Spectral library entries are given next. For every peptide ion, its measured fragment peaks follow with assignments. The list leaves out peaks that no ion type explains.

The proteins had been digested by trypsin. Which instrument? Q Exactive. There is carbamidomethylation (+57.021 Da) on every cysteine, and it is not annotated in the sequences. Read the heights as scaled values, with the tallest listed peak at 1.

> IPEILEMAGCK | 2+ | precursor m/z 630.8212
102.055 0.21 imm(E)
129.103 0.59 y1-H2O
130.086 0.37 y1-NH3
133.044 0.05 imm(C(cam))
147.113 0.48 y1
183.150 0.42 a2
211.144 0.39 b2
307.144 0.10 y2
340.187 0.75 b3
356.218 0.08 internal EIL
364.164 0.49 y3
435.205 0.45 y4
453.273 0.10 b4
566.246 0.43 y5
695.280 0.50 y6
808.370 0.86 y7
921.456 1.00 y8
1050.513 0.84 y9
1147.560 0.70 y10
Confidence: 0.99

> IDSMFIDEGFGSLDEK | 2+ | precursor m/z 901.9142
104.053 0.51 imm(M)
120.081 0.87 imm(F)
129.102 0.56 y1-H2O
130.087 0.18 y1-NH3
147.113 0.45 y1
201.123 0.21 a2
219.080 0.26 internal SM
229.119 1.00 b2
258.144 0.38 y2-H2O
276.157 0.23 y2
298.140 0.45 b3-H2O
302.098 0.19 internal DEG
316.096 0.18 internal DSM-H2O
316.152 0.97 b3
334.108 0.18 internal DSM
391.182 0.15 y3
418.198 0.15 y8-NH3++
648.325 0.21 y6
852.407 0.19 y8
1096.483 0.23 y10
Confidence: 0.99